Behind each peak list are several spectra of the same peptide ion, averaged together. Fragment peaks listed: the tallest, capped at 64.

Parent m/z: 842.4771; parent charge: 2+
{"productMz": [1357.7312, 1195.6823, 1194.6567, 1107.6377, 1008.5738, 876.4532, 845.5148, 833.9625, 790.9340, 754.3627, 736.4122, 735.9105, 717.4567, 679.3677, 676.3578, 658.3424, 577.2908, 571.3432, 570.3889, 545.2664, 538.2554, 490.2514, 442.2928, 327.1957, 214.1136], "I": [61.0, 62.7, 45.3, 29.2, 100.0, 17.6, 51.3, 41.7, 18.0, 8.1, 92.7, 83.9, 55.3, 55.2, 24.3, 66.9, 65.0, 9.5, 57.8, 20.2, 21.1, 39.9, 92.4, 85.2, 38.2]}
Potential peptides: {"NVIYSVYQFKPVVK": "99%"}
Modifications: none | Elemental formula: C82H126N18O20 | Calculated monoisotopic mass: 1682.9396 Da | Share of listed intensity explained: 89% | Cleavages seen: 9 of 13 | Order taken from the database: N1-V2, P11-K14
Peak identities:
214.1136: b2
327.1957: b3
442.2928: y4
490.2514: b4
538.2554: internal-VYQF
570.3889: y5
577.2908: b5
658.3424: b6-H2O
676.3578: b6
679.3677: y11^2
717.4567: y6
735.9105: y12^2
736.4122: y12^2 13C
833.9625: parent-NH3^2
845.5148: y7
1008.5738: y8
1107.6377: y9
1194.6567: y10
1357.7312: y11

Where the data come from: The specimen is from Zea mays. The experiment used CID for fragmentation.